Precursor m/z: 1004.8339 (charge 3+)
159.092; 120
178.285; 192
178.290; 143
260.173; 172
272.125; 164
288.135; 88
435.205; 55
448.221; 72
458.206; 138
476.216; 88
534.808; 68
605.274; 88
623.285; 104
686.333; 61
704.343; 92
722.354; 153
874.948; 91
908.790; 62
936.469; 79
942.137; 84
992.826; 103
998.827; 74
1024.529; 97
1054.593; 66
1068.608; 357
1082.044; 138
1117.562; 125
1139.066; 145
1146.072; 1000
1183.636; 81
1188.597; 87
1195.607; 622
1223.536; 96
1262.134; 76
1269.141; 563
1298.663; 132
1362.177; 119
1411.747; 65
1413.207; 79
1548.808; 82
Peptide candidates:
- STTWFVGADWLAEHIDDPEIQIIDAR[+14.0157] - 0.65
- STTWFVGADWLAEHIDDPE[+14.0157]IQIIDAR - 0.15
- STTWFVGADWLAEHIDDPEIQIID[+14.0157]AR - 0.05
Localization is not certain.
Source protein: 3-mercaptopyruvate sulfurtransferase (sseA, P58388); Residues: 2-27
Interpreted peaks (first sequence): 1146.072 -> y20^2, 1195.607 -> y21^2, 1269.141 -> y22^2, 1068.608 -> y9, 260.173 -> y2, 272.125 -> b3-H2O, 722.354 -> b6, 458.206 -> b4-H2O, 1082.044 -> y18^2, 1298.663 -> y11, 1117.562 -> y19^2, 159.092 -> immonium W, 1362.177 -> y23^2, 623.285 -> b5, 1024.529 -> y17^2, 704.343 -> b6-H2O, 874.948 -> y15^2, 605.274 -> b5-H2O, 476.216 -> b4, 288.135 -> int. TW, 942.137 -> y24^3, 1548.808 -> y13, 1183.636 -> y10, 998.827 -> parent-H2O^3, 448.221 -> a4, 534.808 -> y9^2, 1411.747 -> y12, 435.205 -> int. TWF

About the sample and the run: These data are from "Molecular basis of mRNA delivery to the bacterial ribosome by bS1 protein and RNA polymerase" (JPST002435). The sample is from Escherichia coli. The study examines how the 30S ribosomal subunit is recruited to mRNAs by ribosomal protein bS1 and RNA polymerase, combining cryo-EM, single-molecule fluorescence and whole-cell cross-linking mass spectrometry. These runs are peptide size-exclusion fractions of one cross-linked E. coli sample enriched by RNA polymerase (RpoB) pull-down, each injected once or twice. The sample: fraction: peptide SEC fraction 7. The protease used was trypsin. Peptides were fragmented with HCD and the spectra were recorded on Orbitrap Fusion Lumos.